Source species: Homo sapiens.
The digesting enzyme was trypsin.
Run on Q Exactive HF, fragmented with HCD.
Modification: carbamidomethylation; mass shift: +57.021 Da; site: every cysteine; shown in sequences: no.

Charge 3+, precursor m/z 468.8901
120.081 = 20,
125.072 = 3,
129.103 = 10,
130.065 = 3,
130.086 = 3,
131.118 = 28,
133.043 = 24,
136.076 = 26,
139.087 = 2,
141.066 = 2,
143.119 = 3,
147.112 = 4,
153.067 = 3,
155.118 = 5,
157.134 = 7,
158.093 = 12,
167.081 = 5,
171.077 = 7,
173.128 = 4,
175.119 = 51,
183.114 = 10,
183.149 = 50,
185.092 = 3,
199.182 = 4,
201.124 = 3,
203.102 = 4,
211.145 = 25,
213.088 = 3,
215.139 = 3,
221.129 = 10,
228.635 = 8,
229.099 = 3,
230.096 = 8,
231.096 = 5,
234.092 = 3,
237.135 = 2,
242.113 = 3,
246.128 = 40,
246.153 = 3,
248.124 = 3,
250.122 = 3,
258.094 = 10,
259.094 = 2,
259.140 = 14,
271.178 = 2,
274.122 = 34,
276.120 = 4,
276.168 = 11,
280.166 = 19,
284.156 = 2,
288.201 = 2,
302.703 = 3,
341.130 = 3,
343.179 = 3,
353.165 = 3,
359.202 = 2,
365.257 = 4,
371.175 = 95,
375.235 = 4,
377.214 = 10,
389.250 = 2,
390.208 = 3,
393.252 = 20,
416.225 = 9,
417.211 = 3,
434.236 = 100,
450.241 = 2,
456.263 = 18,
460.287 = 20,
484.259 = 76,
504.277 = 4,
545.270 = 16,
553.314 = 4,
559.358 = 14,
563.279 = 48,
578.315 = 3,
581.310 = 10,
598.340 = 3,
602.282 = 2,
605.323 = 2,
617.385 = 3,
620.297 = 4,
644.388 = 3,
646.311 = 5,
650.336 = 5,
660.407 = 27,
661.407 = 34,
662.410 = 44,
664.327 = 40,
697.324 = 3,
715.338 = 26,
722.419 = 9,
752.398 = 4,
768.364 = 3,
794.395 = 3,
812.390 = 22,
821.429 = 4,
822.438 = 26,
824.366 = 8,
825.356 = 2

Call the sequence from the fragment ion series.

The precursor at m/z 468.8901 with charge 3+ has a neutral mass of 1403.648 Da.

y ions in order from the C-terminus, measured from water plus a proton (19.018):
y1 175.119: +156.101 = R
y2 276.168: +101.049 = T
y3 377.214: +101.046 = T
y4 434.236: +57.022 = G
y5 563.279: +129.043 = E
y6 664.327: +101.048 = T
What is left from the last y ion to MH+: 740.33 = a gap, not read here

The b ladder begins at 1.007 (a proton) and is read from the N-terminus:
b2 211.145: +210.138 = a gap that may be L/I + P (this step gives no order)
b3 371.175: +160.030 = C(+57.02)
b4 484.259: +113.084 = L/I
b5 581.310: +97.051 = P

Between the cleavages of b 581.310 and y 664.327, by the precursor mass: 160.03 = C(+57.02)

From these steps alone: {210.138}CLPCTEGTTR. Read L as L or I.

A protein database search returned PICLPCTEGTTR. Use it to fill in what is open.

PI accounts for the 210.138 gap (calc. 210.137).
Calculated mass 1403.654 Da; observed 1403.648 Da.

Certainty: 0.99
Identified fragments:
* 133.043 = immonium C(cam)
* 158.093 = y1-NH3
* 175.119 = y1
* 183.149 = a2
* 185.092 = int. TT-H2O
* 203.102 = int. TT
* 211.145 = b2
* 213.088 = int. TE-H2O
* 231.096 = int. TE
* 246.128 = int. IC-CO
* 259.140 = y2-NH3
* 274.122 = int. IC
* 276.168 = y2
* 343.179 = a3
* 353.165 = b3-H2O
* 359.202 = y3-H2O
* 371.175 = b3
* 377.214 = y3
* 416.225 = y4-H2O
* 417.211 = y4-NH3
* 434.236 = y4
* 456.263 = a4
* 484.259 = b4
* 545.270 = y5-H2O
* 553.314 = a5
* 563.279 = y5
* 581.310 = b5
* 646.311 = y6-H2O
* 664.327 = y6